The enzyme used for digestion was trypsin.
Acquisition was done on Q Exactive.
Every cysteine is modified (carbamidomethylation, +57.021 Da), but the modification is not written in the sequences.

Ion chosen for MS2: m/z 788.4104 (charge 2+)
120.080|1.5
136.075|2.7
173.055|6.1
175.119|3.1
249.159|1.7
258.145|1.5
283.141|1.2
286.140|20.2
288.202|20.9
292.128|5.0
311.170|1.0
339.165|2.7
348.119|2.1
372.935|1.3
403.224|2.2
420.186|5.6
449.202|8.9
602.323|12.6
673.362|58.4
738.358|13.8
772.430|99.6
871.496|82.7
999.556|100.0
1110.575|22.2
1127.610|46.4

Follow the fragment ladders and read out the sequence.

Precursor m/z 788.4104, charge 2+, neutral mass 1574.806 Da.

y series read C-terminus first; origin at water plus a proton (19.018):
y1 175.119: +156.101 = R
y2 288.202: +113.083 = L/I
y3 403.224: +115.022 = D
y5 602.323: +199.099 = a mass that would fit A + Q
y6 673.362: +71.039 = A
y7 772.430: +99.068 = V
y8 871.496: +99.066 = V
y9 999.556: +128.060 = Q
y10 1127.610: +128.054 = Q
Interval from the last y ion to the full peptide (MH+): 448.20 = a gap that this step does not resolve

b ladder from the N-terminus, baseline proton = 1.007:
b? 173.055: +172.048 = a mass that would fit D + G
b? 286.140: +113.085 = L/I
b? 449.202: +163.062 = Y

These steps get as far as <gap 172.048>LYQQVVA<gap 199.099>DLR, leaving the gaps open. Mass does not tell L from I, so L stands for either.

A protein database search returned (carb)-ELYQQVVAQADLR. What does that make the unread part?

- (carb)-E: calculated 172.048, observed 172.048
- QA: calculated 199.096, observed 199.099
The whole peptide comes to 1574.805 Da, against 1574.806 measured.

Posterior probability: 0.90
Marked peaks: 136.075 = Imm-Y; 173.055 = b1; 175.119 = y1; 258.145 = a2; 286.140 = b2; 288.202 = y2; 292.128 = int. YQ; 403.224 = y3; 420.186 = int. YQQ; 449.202 = b3; 602.323 = y5; 673.362 = y6; 772.430 = y7; 871.496 = y8; 999.556 = y9; 1127.610 = y10